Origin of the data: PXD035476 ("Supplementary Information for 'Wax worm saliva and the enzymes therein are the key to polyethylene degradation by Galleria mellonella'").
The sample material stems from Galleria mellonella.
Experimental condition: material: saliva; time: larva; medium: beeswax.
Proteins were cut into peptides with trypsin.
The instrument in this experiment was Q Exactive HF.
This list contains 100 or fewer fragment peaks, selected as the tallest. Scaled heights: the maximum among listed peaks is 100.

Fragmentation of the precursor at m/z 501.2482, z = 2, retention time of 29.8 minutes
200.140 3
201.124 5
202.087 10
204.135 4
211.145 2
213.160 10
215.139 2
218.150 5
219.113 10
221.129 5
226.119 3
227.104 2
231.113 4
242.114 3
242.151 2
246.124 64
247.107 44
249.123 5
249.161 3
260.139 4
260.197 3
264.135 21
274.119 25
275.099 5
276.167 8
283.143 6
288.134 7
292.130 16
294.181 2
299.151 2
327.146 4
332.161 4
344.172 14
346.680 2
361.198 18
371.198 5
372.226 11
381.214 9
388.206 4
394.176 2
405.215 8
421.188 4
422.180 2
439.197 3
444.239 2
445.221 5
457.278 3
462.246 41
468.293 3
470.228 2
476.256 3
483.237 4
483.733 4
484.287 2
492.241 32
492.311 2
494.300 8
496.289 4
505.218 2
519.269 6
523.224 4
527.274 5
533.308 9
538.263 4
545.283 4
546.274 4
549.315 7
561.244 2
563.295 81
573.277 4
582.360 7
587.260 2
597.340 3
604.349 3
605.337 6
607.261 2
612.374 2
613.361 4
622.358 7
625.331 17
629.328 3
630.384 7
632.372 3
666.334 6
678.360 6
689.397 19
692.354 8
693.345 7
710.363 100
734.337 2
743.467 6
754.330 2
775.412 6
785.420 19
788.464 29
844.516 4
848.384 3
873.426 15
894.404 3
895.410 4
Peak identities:
361.198,y(2) +WR
462.246,y(3) +T
563.295,y(4) +T
710.363,y(5) +F
873.426,y(6) +Y
292.130,b(2) +QY
439.197,b(3) +F
344.172,y(2)-NH3
444.239,y(3)-H2O
445.221,y(3)-NH3
545.283,y(4)-H2O
692.354,y(5)-H2O
346.680,y(5)-H2O^2
274.119,b(2)-H2O
421.188,b(3)-H2O
523.224,b(4)-NH3
264.135,a(2)
492.241,parent-H2O^2
221.129,int FT-CO
231.113,int FT-H2O
249.123,int FT
260.139,int TW-CO
288.134,int TW
Putative peptide: QYFTTWR (99%)
Modifications: none
Formula: C48H64N12O12
Precursor error: +5.2 ppm
Protein: Gelsolin-like (LOC116413049, A0ABM3M9H5)
Residues: 388-394
Species: Galleria mellonella
Observed mass: 1000.482 Da
Probably co-isolated: IVVGVSTIGR, charge 2, m/z 500.81; its peaks: b(2) 213.160, y(5) 533.308, y(6) 632.372, y(7) 689.397, y(8) 788.464